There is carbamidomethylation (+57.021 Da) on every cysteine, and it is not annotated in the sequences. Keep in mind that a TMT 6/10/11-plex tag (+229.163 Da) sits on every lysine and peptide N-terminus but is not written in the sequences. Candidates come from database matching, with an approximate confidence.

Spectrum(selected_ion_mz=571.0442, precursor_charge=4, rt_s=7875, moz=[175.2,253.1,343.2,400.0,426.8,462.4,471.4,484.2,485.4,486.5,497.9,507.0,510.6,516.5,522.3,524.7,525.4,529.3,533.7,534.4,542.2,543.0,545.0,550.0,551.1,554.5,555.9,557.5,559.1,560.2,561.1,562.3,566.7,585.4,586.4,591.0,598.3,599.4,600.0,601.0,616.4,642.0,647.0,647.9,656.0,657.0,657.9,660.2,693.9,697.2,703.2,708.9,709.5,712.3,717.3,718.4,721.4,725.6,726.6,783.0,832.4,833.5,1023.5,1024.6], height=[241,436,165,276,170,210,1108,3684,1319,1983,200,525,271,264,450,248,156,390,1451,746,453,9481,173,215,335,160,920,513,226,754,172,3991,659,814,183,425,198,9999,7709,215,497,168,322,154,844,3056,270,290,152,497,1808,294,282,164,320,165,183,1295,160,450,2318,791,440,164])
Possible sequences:
1. LWSTDHDPEMVRPALER	secure, 99%
Modified residues: only the fixed ones
Precursor mass error: -2.1 ppm
Intensity explained: 59%
From protein: Aldo-keto reductase family 1 member D1 (Akr1d1, P31210)
Organism: Rattus norvegicus
Precursor neutral mass: 2280.148 Da
Order taken from the database: L1-W2, P8-E9, M10-R12, P13-E16
Explained peaks:
599.4: y10 2+
543.0: b7 2+
484.2: y12 3+
657.0: y11 2+
832.4: b5
486.5: y8 2+
703.2: b16 3+
725.6: y12 2+
471.4: y4-NH3
555.9: y14 3+
656.0: b9 2+
585.4: y5
616.4: b3
783.0: y13 2+
529.3: b2
717.3: b4
175.2: y1
586.4: y5 13C
718.4: b4 13C

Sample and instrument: Taxon: Rattus norvegicus. Recorded for this sample: strain: Han Wistar (RjHan:WI); time: 12 weeks on diet; diet: CDAA and CSAA animals mixed in one TMT plex. Cleavage enzyme: trypsin. Instrument and fragmentation method: Orbitrap Fusion Lumos, CID. Fragment m/z values are accurate only to about 0.5.